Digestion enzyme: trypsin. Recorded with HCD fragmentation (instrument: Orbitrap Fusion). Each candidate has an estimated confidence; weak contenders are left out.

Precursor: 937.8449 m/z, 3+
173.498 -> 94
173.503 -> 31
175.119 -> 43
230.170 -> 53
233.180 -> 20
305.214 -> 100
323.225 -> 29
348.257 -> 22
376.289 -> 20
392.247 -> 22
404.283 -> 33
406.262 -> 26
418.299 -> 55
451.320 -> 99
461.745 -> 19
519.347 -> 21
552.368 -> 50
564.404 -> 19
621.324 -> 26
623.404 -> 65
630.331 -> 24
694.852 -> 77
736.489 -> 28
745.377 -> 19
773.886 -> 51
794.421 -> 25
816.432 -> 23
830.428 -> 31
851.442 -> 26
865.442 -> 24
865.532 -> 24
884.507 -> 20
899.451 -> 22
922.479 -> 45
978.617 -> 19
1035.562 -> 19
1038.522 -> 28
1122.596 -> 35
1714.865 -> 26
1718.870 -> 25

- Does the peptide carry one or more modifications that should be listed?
  Yes. Mods: a TMTpro tag on the N-terminus and a TMTpro tag on K22.

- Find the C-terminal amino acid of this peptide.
  Lysine (K)

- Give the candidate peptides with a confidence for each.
  (+304.21)-SSSEVGALSHETGLSSLEIATK(+304.21)
Confidence in the match: 99%
Competing matches: none close

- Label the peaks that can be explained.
  305.214 is tag ion; 451.320 is y1; 694.852 is b11²⁺; 623.404 is y3; 773.886 is b13²⁺; 552.368 is y2; 922.479 is b7; 1122.596 is b9; 830.428 is b14²⁺; 736.489 is y4; 1038.522 is b18²⁺; 621.324 is b10-H2O²⁺; 851.442 is b6; 794.421 is b5; 630.331 is b10²⁺; 865.532 is y5; 392.247 is b1; 978.617 is y6; 1035.562 is b8; 745.377 is b12²⁺

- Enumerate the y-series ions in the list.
  y1, y2, y3, y4, y5 and y6.

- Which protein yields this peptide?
  Oxidation resistance protein 1 (Oxr1, Q4V8B0), residues 394 to 415.

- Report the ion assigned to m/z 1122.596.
  m/z 1122.596 is labelled b9, which refers to the first 9 residues (SSSEVGALS), charge 1+.

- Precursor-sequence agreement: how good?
  The mass error is -1.1 ppm, as the calculated m/z is 937.8459.